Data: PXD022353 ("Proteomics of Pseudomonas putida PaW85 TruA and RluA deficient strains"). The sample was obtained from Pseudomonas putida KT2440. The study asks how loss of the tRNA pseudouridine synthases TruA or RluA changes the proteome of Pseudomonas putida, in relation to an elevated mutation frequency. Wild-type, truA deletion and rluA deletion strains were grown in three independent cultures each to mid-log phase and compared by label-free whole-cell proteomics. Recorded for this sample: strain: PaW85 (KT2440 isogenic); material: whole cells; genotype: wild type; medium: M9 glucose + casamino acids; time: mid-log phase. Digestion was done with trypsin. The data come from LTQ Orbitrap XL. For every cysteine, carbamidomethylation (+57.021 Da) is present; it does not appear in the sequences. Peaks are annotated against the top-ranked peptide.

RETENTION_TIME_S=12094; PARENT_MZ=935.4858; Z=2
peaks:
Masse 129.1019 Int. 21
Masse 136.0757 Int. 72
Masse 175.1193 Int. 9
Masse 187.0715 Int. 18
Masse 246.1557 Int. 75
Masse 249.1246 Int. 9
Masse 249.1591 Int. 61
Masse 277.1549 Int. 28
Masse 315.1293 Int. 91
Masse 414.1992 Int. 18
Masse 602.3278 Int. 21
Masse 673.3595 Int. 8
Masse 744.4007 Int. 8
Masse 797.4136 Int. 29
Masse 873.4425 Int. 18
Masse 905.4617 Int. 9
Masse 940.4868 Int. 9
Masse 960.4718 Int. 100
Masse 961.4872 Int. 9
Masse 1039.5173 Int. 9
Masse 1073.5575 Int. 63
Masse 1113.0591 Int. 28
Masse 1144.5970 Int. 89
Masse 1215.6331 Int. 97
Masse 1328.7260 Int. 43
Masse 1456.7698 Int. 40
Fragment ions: 175.1193 is y1, 246.1557 is y2, 602.3278 is y6, 673.3595 is y7, 744.4007 is y8, 873.4425 is y9, 960.4718 is y10, 1073.5575 is y11, 1144.5970 is y12, 1215.6331 is y13, 1328.7260 is y14, 1456.7698 is y15, 187.0715 is b2, 315.1293 is b3, 414.1992 is b4, 797.4136 is b8
Candidates, best first:
1. DAQVQLAALSEAAGLADAR (prob. 99%)
PTMs: none
Molecular formula: C78H132N24O29
Calculated monoisotopic mass: 1868.9592 Da
Precursor error: -1.2 ppm
Share of listed intensity explained: 74%
Cleavages seen: 14 of 18
Taxon: Pseudomonas putida